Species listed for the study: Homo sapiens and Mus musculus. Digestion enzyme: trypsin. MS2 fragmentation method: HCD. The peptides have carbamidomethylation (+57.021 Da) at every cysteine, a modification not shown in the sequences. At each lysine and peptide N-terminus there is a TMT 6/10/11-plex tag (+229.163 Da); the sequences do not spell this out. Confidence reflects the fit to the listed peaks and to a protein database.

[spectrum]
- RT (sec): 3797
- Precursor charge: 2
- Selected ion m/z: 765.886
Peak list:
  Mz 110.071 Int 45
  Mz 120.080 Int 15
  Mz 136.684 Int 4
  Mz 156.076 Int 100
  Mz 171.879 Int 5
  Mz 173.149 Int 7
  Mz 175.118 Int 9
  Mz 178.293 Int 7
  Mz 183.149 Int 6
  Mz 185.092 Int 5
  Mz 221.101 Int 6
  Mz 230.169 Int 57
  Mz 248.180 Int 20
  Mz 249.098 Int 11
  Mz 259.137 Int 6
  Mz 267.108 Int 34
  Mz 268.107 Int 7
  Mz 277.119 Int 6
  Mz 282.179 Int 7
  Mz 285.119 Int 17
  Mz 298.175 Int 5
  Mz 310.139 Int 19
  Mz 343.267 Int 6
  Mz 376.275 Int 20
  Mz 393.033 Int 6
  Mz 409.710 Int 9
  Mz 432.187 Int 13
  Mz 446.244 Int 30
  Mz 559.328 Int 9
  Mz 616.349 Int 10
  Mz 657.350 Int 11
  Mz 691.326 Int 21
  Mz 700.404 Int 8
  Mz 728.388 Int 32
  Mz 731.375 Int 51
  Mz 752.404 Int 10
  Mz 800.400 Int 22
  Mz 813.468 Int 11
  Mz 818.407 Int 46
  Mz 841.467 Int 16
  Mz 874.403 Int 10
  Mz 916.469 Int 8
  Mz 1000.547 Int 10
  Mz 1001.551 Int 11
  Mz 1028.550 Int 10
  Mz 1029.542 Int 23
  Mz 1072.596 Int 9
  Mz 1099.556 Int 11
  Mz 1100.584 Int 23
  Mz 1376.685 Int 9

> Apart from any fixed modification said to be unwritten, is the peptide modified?
No reportable modification.

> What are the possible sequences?
TDLGDSPLAFEH
Confidence: 99%
Could also be: none

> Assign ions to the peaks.
110.071 = Imm-H; 120.080 = Imm-F; 156.076 = y1; 185.092 = internal-SP; 230.169 = whole tag; 267.108 = y2-H2O; 277.119 = internal-FE; 282.179 = internal-PLA; 285.119 = y2; 298.175 = internal-SPL; 432.187 = y3; 446.244 = b2; 559.328 = b3; 616.349 = b4; 731.375 = b5; 818.407 = b6; 1000.547 = a8; 1001.551 = a8 M+1; 1028.550 = b8

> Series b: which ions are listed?
b2, b3, b4, b5, b6 and b8.